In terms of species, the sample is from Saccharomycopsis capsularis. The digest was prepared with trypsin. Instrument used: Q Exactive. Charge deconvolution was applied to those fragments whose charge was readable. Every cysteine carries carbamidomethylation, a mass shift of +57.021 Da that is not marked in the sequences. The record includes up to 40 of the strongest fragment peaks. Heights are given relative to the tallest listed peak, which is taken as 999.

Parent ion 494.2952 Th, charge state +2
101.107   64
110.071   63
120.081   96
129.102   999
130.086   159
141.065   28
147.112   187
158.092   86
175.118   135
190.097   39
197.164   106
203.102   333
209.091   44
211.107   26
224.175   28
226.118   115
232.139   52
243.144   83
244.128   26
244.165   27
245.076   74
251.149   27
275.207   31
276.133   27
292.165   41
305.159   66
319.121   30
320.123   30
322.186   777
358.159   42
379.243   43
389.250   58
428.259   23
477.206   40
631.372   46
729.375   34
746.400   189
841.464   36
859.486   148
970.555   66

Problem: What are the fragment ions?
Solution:
y1 +K 147.112
y2 +K 275.207
y3 +N 389.250
y5 +EI 631.372
y6 +D 746.400
y7 +I 859.486
y1-H2O 129.102
y1-NH3 130.086
y6-NH3 729.375
b2-H2O 224.175
a1 101.107
int IDE 358.159

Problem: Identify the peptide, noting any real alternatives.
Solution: KIDEINKK
Chance of being right: 0.99

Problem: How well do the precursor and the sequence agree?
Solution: The deviation from the calculated m/z of 494.2953 is -0.2 ppm.

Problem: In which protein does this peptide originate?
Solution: Uncharacterized protein (DASC09_023760, A0AAV5QK39, Saccharomycopsis crataegensis), residues 418 to 425.

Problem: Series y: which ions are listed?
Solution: y1, y2, y3, y5, y6 and y7.

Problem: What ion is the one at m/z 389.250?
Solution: That peak, m/z 389.250, is y3: the last 3 residues (NKK), charge 1+.